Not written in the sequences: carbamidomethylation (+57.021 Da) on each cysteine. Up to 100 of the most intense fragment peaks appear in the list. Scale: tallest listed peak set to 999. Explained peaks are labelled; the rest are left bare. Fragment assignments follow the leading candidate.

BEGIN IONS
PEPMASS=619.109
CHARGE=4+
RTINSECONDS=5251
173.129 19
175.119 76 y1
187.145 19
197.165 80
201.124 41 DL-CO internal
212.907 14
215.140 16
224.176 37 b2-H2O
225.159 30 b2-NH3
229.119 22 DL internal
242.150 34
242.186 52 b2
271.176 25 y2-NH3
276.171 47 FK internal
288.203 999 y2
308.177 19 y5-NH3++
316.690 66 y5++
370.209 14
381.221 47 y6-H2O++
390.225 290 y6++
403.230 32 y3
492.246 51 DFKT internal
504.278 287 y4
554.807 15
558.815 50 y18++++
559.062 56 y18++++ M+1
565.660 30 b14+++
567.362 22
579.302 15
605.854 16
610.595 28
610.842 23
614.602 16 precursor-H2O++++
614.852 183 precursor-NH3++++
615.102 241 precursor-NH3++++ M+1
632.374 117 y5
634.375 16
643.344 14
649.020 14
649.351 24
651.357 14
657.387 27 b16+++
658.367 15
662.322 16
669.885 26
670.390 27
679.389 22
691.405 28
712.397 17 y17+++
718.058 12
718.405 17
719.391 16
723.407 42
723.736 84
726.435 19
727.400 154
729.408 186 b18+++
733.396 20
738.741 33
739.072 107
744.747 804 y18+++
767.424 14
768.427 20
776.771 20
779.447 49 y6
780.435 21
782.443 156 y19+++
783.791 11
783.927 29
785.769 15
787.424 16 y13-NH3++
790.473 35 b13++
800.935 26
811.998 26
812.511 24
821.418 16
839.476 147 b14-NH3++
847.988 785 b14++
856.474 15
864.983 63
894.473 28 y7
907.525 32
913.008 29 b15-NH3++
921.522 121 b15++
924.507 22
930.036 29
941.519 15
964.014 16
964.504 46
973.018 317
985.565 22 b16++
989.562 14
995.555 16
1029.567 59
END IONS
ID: KLPFQRLVREIAQDFKTDLR (99%)
Modified residues: none
Explained intensity: 73%
Backbone bonds with an ion: 10 of 19
Neutral mass: 2472.407 Da
Stretches of unproven order: F4-Q13

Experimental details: Sample origin: Homo sapiens. Sample details: material: lung tissue; clinical group: adjacent non-malignant lung tissue; method: nanoLC-MS/MS, Q Exactive Plus, data-dependent, label-free. Digestion of the proteins employed trypsin. How were the ions fragmented? By HCD.